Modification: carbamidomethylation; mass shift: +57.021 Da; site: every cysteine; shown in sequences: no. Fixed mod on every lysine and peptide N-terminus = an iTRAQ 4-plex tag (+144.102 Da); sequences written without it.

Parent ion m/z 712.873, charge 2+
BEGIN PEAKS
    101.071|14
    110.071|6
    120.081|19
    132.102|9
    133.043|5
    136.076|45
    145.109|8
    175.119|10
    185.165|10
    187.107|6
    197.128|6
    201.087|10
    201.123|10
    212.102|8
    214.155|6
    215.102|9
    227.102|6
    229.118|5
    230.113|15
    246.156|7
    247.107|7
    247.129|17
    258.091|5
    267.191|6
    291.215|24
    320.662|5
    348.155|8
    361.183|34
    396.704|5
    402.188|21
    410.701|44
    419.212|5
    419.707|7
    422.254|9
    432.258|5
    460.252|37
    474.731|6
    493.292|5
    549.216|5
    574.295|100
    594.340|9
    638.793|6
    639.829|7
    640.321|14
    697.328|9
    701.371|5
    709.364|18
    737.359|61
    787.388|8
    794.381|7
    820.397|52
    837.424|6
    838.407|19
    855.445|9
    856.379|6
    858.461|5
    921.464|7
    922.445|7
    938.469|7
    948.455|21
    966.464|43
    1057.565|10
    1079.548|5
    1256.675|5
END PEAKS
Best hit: TDVNYTQLVDL (prob. 99%)
Chemical formula: C60[13C]3H101N14[15N]O22 | Calculated mass: 1423.7317 Da | Intensity explained: 59% | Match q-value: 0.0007 | Precursor neutral mass: 1423.731 Da | Peptide ends: one end was not made by the enzyme
Annotated peaks: b(4) = 574.295; b(5) = 737.359; b(6)-H2O = 820.397; immonium Y = 136.076; b(7) = 966.464; b(3) = 460.252; b(2) = 361.183; b(7)-H2O = 948.455; b(6) = 838.407; a(5) = 709.364; y(2) = 247.129; int. TQ = 230.113; immonium Q = 101.071; int. DV = 215.102; y(1) = 132.102; int. TQ-H2O = 212.102; intact tag = 145.109; a(7) = 938.469; b(1) = 246.156; int. DV-CO = 187.107; y(2)-H2O = 229.118; a(3) = 432.258; b(8) = 1079.548

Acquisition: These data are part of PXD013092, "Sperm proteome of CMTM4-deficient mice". The biological source of the sample is Mus musculus. Conditions of this sample: material: sperm; itraq mix: Cmtm4 knockout and wild type. Digested with trypsin. Instrument: Q Exactive.